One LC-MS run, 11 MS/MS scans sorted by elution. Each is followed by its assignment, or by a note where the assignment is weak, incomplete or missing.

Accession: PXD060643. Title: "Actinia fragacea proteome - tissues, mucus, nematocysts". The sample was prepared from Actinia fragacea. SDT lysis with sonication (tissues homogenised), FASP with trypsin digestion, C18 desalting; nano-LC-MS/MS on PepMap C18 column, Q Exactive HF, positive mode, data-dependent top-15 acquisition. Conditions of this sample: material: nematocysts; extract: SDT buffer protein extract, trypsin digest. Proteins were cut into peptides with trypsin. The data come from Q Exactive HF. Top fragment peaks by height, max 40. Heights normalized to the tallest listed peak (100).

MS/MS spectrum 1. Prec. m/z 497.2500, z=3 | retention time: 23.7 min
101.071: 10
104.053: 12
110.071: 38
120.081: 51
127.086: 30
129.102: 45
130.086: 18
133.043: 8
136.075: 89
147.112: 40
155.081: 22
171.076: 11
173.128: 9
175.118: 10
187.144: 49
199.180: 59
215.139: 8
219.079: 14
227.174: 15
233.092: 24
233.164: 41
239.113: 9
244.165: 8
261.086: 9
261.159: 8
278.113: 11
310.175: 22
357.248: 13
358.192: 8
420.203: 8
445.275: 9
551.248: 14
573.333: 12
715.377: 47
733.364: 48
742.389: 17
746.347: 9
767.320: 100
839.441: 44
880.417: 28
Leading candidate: TLTHEHITMDYK at M+1 (30%)
Annotation:
mz,ion
136.08,Y immonium
187.14,a2
129.10,y1-H2O
147.11,y1
110.07,H immonium
310.18,y2
130.09,y1-NH3
104.05,M immonium
215.14,b2

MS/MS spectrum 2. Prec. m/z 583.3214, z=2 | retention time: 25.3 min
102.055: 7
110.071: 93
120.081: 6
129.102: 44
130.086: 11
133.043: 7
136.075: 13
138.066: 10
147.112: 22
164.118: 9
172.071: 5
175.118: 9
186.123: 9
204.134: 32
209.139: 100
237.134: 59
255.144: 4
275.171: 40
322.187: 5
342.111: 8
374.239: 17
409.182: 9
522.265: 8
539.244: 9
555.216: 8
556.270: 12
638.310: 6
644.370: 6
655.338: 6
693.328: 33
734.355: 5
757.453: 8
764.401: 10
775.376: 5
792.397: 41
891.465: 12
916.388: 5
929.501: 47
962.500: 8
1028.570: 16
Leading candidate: HVGDLGNVVAGK (75%)
Annotation:
mz,ion
209.14,a2
110.07,H immonium
237.13,b2
929.50,y10
129.10,y1-H2O
792.40,b8
275.17,y3
693.33,b7
204.13,y2
147.11,y1
374.24,y4
1028.57,y11
891.47,b9
130.09,y1-NH3
764.40,a8
186.12,y2-H2O
409.18,b4
962.50,b10
757.45,y8
522.27,b5
644.37,y7
172.07,internal GN
775.38,b8-NH3

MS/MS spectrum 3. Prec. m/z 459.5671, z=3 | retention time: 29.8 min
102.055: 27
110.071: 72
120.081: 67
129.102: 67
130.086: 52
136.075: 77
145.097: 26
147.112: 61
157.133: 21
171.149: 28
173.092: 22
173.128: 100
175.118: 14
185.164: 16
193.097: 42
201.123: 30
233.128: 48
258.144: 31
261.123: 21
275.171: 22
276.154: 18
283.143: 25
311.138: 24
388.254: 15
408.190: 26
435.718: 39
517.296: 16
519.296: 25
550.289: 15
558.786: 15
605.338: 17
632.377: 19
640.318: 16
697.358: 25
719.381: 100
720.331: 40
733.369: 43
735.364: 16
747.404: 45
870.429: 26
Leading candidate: PYFVHSEGALEK (99%)
Annotation:
mz,ion
136.08,Y immonium
110.07,H immonium
120.08,F immonium
129.10,y1-H2O
147.11,y1
130.09,y1-NH3
233.13,a2
733.37,y7
435.72,y8(2+)
258.14,y2-H2O
102.06,E immonium
870.43,y8
408.19,b3
283.14,internal YF-CO
311.14,internal YF
261.12,b2
276.15,y2
517.30,y5
640.32,y11(2+)
558.79,y10(2+)

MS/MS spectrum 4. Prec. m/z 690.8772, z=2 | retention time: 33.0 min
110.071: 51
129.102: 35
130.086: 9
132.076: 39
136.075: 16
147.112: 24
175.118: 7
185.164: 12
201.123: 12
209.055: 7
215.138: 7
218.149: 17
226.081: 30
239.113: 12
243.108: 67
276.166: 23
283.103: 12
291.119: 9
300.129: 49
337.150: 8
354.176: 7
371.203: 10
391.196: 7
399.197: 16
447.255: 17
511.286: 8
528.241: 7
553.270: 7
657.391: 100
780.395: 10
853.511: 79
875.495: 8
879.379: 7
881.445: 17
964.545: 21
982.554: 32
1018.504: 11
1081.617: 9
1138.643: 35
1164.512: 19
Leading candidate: KFDNPQVQLYK at M+1 (50%); PEATEVEVPGKPK (5%)
Annotation under the best match:
mz,ion
129.10,y1-H2O
147.11,y1
276.17,b2
136.08,Y immonium
130.09,y1-NH3
875.50,y7
391.20,b3

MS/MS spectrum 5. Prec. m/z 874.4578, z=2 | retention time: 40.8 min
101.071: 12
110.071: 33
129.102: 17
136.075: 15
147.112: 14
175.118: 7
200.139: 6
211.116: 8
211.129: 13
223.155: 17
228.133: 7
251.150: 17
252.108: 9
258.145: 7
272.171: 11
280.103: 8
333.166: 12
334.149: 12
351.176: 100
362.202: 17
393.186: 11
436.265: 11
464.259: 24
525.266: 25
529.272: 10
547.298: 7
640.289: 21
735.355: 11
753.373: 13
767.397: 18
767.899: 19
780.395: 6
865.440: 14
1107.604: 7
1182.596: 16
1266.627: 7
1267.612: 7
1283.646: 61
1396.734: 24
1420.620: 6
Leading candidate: VNHITTNTLLDYSQK at M+1 (99%)
Annotation:
mz,ion
351.18,b3
1283.65,y11
110.07,H immonium
525.27,y4
464.26,b4
1396.73,y12
640.29,y5
767.90,y13(2+) 13C
767.40,y13(2+)
223.16,internal HI-CO
362.20,y3
129.10,y1-H2O
251.15,internal HI
1182.60,y10
136.08,Y immonium
147.11,y1
865.44,p-NH3(2+)
753.37,y6
333.17,b3-H2O
101.07,Q immonium
334.15,b3-NH3
436.27,a4
252.11,internal NH
258.15,y2-NH3
547.30,b5-H2O
1107.60,b10
1266.63,y11-NH3
780.40,b7

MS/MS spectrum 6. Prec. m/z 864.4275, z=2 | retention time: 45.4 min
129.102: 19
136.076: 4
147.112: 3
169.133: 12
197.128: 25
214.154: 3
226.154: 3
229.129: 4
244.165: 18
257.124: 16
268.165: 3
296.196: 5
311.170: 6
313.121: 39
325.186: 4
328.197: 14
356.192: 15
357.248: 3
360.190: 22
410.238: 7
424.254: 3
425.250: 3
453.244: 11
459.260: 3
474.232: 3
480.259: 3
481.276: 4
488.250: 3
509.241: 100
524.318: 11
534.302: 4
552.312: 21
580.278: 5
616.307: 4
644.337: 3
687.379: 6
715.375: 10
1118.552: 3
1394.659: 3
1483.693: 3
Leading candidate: GFKFESETDTEVIPK at M+1 (90%)
Annotation:
mz,ion
129.10,y1-H2O
244.17,y2
480.26,b4
226.15,y2-H2O
147.11,y1
357.25,y3
1118.55,y10
1483.69,b13
1394.66,y12

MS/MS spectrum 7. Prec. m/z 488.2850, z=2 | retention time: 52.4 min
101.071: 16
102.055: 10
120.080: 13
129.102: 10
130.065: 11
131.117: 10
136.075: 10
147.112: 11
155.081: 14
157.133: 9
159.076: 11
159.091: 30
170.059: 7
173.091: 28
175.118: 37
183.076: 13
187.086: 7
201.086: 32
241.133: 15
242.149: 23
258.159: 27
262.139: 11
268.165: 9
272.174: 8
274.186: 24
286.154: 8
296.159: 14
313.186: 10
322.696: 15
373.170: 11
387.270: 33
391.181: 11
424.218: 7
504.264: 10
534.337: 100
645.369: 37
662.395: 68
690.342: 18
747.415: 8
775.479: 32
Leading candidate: no peptide assigned

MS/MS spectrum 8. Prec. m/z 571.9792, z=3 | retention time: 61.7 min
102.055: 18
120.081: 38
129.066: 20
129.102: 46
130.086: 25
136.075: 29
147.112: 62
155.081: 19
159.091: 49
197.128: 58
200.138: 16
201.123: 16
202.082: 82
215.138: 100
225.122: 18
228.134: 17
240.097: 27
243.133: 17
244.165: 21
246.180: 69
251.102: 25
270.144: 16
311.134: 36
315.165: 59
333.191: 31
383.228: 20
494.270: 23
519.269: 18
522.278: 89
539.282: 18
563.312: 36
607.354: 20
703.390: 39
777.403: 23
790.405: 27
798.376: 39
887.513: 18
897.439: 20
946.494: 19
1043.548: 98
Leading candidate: ELSNLLPGVWKDDVK at M+1 (90%)
Annotation:
mz,ion
215.14,a2
1043.55,y9
522.28,y9(2+)
202.08,internal SN
246.18,y2
147.11,y1
315.17,internal LSN
159.09,W immonium
129.10,y1-H2O
790.41,y6
130.09,y1-NH3
155.08,internal PG
946.49,y8
539.28,b5-H2O
102.06,a1
225.12,b2-H2O
243.13,b2
228.13,internal NL
200.14,internal NL-CO
201.12,internal LS

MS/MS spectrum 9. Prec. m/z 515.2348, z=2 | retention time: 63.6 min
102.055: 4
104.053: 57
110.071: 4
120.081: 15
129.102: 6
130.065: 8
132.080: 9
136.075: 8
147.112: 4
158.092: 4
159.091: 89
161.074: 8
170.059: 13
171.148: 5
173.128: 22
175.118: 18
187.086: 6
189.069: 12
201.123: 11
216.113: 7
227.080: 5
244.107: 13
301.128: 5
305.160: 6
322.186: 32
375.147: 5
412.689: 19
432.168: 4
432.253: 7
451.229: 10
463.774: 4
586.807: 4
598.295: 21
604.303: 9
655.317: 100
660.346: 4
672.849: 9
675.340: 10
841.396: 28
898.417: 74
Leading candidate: MGWGFEFR (99%)
Cleavage: one end was not made by the enzyme
Annotation:
mz,ion
655.32,y5
159.09,W immonium
898.42,y7
104.05,M immonium
322.19,y2
841.40,y6
598.30,y4
412.69,y6-NH3(2+)
175.12,y1
120.08,F immonium
244.11,internal GW
189.07,b2
451.23,y3
161.07,a2
216.11,internal GW-CO
305.16,y2-NH3
301.13,internal GWG
375.15,b3
158.09,y1-NH3
102.06,E immonium
432.17,b4

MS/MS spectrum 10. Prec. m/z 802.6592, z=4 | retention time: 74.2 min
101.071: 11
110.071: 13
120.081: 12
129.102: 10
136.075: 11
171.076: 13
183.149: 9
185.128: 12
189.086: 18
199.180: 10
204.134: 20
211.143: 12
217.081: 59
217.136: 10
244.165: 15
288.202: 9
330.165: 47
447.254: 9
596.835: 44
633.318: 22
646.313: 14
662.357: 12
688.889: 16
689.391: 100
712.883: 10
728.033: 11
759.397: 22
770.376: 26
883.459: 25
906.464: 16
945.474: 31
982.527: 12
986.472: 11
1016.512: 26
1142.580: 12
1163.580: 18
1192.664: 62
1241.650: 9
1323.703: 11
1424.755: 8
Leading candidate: TDILSAIH(+15.99)QYVGQNNP(+15.99)TMPLVLHGESGVGK (20%); TDILSAIHQYVGQNNP(+15.99)TM(+15.99)PLVLHGESGVGK (15%)
Annotation under the best match:
mz,ion
1192.66,y12
217.08,b2
330.17,b3
596.84,y12(2+)
770.38,y8
1016.51,y20-H2O(2+)
883.46,y9
633.32,y7
204.13,y2
189.09,a2
110.07,H immonium
185.13,internal AI
211.14,internal PL
662.36,y13(2+)
982.53,y10
101.07,Q immonium
136.08,Y immonium
1323.70,y13
712.88,y14(2+)
129.10,y1-H2O
183.15,internal PL-CO
447.25,y5
1424.76,y14

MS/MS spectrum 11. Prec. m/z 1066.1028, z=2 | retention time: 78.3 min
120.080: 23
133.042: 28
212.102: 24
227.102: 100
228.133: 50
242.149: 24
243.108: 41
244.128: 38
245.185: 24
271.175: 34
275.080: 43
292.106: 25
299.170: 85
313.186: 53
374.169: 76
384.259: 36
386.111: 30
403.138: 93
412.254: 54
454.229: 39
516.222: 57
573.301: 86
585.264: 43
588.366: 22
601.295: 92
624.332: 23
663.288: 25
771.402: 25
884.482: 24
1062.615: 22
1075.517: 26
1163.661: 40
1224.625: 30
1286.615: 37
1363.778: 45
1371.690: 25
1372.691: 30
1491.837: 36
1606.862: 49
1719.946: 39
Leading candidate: VAGAIIDGASLTFDVLQTVLK (90%)
Cleavage: one end was not made by the enzyme
Annotation:
mz,ion
299.17,b4
412.25,b5
313.19,internal AGAI
228.13,b3
1606.86,y15
1363.78,y12
1163.66,y10
1719.95,y16
1491.84,y14
384.26,a5
271.18,a4
242.15,internal GAI
120.08,F immonium
588.37,y5
1062.62,y9